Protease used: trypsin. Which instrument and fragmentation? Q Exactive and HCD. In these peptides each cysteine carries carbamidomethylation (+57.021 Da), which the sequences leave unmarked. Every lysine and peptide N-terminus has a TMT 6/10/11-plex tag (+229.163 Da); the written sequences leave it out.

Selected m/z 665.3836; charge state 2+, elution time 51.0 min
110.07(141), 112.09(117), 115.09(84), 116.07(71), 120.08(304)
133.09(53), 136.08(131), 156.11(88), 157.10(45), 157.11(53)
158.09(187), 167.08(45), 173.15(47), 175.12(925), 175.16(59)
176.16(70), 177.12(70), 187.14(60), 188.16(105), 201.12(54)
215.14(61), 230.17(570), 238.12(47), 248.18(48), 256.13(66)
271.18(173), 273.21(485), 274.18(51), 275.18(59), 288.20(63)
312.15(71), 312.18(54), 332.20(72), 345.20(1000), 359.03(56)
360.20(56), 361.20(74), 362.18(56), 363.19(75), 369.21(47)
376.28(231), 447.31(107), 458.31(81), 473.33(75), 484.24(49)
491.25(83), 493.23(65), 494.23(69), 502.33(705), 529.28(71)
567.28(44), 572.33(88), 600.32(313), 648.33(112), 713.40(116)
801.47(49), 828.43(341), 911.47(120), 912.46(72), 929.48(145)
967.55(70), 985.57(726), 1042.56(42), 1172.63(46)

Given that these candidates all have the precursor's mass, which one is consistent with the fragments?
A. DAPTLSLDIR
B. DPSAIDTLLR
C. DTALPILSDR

DPSAIDTLLR (B). Matched b and y fragment ions: 5 for A, 12 for B and 3 for C.

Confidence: 0.99
Fragment ions: 112.09 R-NH3 immonium, 157.11 y1-H2O, 158.09 y1-NH3, 175.12 y1, 187.14 internal TL-CO, 215.14 internal TL, 230.17 intact tag, 238.12 internal PSA-H2O, 256.13 internal PSA, 271.18 y2-NH3, 288.20 y2, 345.20 b1, 369.21 internal PSAI, 484.24 internal PSAID, 502.33 y4, 529.28 b3, 572.33 a4, 600.32 b4, 713.40 b5, 801.47 y7, 828.43 b6, 911.47 b7-H2O, 929.48 b7, 967.55 y9-H2O, 985.57 y9, 1042.56 b8